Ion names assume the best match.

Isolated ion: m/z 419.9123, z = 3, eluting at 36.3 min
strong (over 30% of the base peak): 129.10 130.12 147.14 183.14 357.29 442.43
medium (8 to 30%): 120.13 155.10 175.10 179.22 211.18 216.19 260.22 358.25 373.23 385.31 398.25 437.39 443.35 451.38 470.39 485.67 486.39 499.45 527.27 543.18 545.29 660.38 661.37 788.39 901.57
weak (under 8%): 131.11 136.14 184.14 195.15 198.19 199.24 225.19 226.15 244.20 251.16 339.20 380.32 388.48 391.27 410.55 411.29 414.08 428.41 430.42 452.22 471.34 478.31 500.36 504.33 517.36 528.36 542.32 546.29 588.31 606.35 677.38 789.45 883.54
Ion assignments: 120.13 (immonium F), 129.10 (y(1)-H2O+), 147.14 (y(1)+), 155.10 (a(2)+), 179.22 (y(3)++), 183.14 (b(2)+), 260.22 (y(2)+), 357.29 (y(3)+), 358.25 (y(3)+ iso1), 380.32 (b(4)-H2O+), 398.25 (b(4)+), 442.43 (b(8)-H2O++), 451.38 (b(8)++), 470.39 (y(4)+), 527.27 (b(5)-H2O+), 528.36 (b(5)-H2O+ iso1), 545.29 (b(5)+), 546.29 (b(5)+ iso1), 660.38 (b(6)+), 661.37 (b(6)+ iso1), 788.39 (b(7)+), 789.45 (b(7)+ iso1), 883.54 (b(8)-H2O+), 901.57 (b(8)+)
Match: [Gln->pyro-Glu]-QASKFDKLPIK (99%)
Elemental formula: C59H96N14O16 | Calculated mass: 1256.7129 Da | Precursor error: +1.7 ppm | Share of listed intensity explained: 61% | Cleavages seen: 8 of 10 | Protein: AT-rich interactive domain-containing protein 1B (ARID1B, Q8NFD5) | Organism: Homo sapiens | Neutral mass: 1256.715 Da | Stretches of unproven order: Q1-A2, S3-K4

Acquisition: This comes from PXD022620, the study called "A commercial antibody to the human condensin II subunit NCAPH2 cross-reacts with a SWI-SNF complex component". Organism: Homo sapiens. Conditions of this sample: extract: on-bead tryptic digest of immunoprecipitate; method: Orbitrap Fusion. The peptides result from digestion with trypsin. Peptide fragmentation: HCD. Expect fragment mass errors of up to 0.5 m/z.